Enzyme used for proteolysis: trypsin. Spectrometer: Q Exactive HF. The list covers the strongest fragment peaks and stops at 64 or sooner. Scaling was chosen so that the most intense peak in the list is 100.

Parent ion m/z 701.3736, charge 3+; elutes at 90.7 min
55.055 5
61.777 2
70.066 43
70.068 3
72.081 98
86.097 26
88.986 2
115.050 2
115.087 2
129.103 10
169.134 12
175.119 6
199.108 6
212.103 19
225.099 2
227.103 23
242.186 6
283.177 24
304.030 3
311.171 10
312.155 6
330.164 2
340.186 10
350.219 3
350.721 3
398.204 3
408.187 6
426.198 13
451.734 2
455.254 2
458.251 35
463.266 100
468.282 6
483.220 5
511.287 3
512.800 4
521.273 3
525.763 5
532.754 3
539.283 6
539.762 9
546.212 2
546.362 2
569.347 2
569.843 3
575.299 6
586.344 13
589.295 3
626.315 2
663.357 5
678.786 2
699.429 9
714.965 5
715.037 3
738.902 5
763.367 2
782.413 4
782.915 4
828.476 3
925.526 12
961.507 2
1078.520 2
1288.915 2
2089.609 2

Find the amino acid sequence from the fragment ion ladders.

The precursor ion (m/z 701.3736, charge 3+) has a neutral mass of 2101.099 Da.

y series read C-terminus first; origin at water plus a proton (19.018):
y1 175.119: +156.101 = R
y3 458.251: +283.132 = a mass that would fit P + W
y4 586.344: +128.093 = K
y5 699.429: +113.085 = L/I
y6 828.476: +129.047 = E
y7 925.526: +97.050 = P
What is left from the last y ion to MH+: 1176.58 = unidentified residues

b series, read from the N-terminus, beginning at a proton (1.007):
b(n) 115.050: +114.043 = possibly N, or G + G
b(n) 212.103: +97.053 = P
b(n) 311.171: +99.068 = V
b(n) 426.198: +115.027 = D
b(n) 539.283: +113.085 = L/I
b(n) 626.315: +87.032 = S
b(n) 763.367: +137.052 = H
b(n) 1078.520: +315.153 = unidentified residues

Across the two ladders, b 1078.520 to the complement of y 925.526: 99.07 = V

These steps get as far as [114.043]PVDLSH[315.153]VPELK[283.132]R, leaving the gaps open. Each L may be isoleucine.

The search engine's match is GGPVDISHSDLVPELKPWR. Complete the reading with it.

114.043 Da is GG, whose residues add up to 114.043.
315.153 Da is SDL, whose residues add up to 315.143.
283.132 Da is PW, whose residues add up to 283.132.
The peptide's calculated mass is 2101.096 Da.

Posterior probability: 0.99
What each peak is: imm P (70.07) | imm V (72.08) | imm L/I (86.10) | b2 (115.05) | y1 (175.12) | internal PE-CO (199.11) | b3 (212.10) | internal SH (225.10) | internal PE (227.10) | internal LK (242.19) | a4 (283.18) | b4 (311.17) | internal PVD (312.16) | internal PEL (340.19) | y5^2+ (350.22) | a5 (398.20) | b5-H2O (408.19) | b5 (426.20) | y3 (458.25) | y7^2+ (463.27) | internal PELK (468.28) | b10^2+ (483.22) | a6 (511.29) | y8^2+ (512.80) | b6-H2O (521.27) | b6 (539.28) | b11^2+ (539.76) | y9^2+ (569.35) | y4 (586.34) | b12^2+ (589.30) | b7 (626.32) | y17^3+ (663.36) | y5 (699.43) | y12^2+ (738.90) | b8 (763.37) | y13^2+ (782.41) | y13^2+ 13C (782.92) | y6 (828.48) | y7 (925.53) | b11 (1078.52)